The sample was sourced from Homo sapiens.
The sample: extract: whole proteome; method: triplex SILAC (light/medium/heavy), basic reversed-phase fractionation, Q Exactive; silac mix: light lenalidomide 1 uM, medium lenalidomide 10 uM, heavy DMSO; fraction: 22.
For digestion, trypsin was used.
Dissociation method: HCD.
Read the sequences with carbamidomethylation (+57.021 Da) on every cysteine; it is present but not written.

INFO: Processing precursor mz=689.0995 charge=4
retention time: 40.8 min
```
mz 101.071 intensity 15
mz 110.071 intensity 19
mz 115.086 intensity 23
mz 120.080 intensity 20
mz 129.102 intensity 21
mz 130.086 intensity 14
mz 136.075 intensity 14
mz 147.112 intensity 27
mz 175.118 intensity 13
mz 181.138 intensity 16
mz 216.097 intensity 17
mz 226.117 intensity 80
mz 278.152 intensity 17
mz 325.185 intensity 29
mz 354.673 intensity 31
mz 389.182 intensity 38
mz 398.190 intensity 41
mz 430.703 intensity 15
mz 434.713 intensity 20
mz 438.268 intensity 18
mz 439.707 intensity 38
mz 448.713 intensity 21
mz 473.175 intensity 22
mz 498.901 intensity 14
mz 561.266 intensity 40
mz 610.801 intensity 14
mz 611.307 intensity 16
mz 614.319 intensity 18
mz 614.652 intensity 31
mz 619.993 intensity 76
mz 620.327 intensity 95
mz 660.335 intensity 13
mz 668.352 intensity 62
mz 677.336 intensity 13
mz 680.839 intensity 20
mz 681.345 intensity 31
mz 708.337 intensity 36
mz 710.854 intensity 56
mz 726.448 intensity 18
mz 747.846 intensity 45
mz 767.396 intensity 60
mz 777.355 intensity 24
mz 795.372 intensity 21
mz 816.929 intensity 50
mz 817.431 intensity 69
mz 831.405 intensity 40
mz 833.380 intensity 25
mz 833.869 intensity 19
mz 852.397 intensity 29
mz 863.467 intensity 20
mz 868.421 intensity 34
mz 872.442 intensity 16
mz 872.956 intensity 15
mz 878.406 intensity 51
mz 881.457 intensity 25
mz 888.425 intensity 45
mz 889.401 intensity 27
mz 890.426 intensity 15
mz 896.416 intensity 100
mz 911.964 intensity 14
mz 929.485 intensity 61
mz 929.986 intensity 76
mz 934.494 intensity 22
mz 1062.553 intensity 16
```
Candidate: LRHGEDSTPQVLTEQQATKENLMK
Confidence: 99%
Mods: none; Share of listed intensity explained: 67%; Bond coverage: 12 of 23; Protein match: Gamma-tubulin complex component 5 (TUBGCP5, Q96RT8); Taxon: Homo sapiens
Peak identities:
m/z 101.071: Imm-Q
m/z 110.071: Imm-H
m/z 129.102: y1-H2O+
m/z 130.086: y1-NH3+
m/z 147.112: y1+
m/z 226.117: internal-PQ
m/z 278.152: y2+
m/z 325.185: internal-PQV
m/z 354.673: b6++
m/z 389.182: b7-H2O++
m/z 398.190: b7++
m/z 438.268: internal-PQVL
m/z 439.707: b8-H2O++
m/z 448.713: b8++
m/z 561.266: b10++
m/z 610.801: b11++
m/z 611.307: b11++ M+1
m/z 619.993: y16+++
m/z 620.327: y16+++ M+1
m/z 660.335: y11++
m/z 708.337: b6+
m/z 710.854: y12++
m/z 767.396: y13++
m/z 777.355: b7-H2O+
m/z 795.372: b7+
m/z 816.929: y14++
m/z 817.431: y14++ M+1
m/z 863.467: y7+
m/z 868.421: a8+
m/z 872.442: y15-NH3++
m/z 878.406: b8-H2O+
m/z 896.416: b8+
m/z 929.485: y16++
m/z 929.986: y16++ M+1
m/z 934.494: y8+
m/z 1062.553: y9+